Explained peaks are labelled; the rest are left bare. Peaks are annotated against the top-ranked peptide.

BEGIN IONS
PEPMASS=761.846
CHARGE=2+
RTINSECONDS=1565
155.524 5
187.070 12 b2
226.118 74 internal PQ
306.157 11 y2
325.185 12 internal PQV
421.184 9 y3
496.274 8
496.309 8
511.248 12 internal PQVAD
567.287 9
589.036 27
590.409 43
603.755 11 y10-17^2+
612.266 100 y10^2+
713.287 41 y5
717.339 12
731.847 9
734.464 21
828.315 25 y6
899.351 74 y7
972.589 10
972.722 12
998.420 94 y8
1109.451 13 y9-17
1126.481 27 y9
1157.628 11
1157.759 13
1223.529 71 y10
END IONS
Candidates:
#1 EGIPQVADYEDRM (very strong, 99%)
Elemental formula: C64H99N17O24S
Explained intensity: 76%
Bonds covered: 9 of 12
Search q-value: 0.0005
Taxon: Spironucleus salmonicida
Observed mass: 1521.677 Da
Residues whose order the peaks leave open: E1-G2, Y9-E10, R12-M13

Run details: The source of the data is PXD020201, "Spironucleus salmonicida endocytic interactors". The sample under study is from Spironucleus salmonicida. Recorded for this sample: extract: native anti-HA co-immunoprecipitation eluate. The digesting enzyme was trypsin. The spectra were recorded on Orbitrap Fusion Lumos.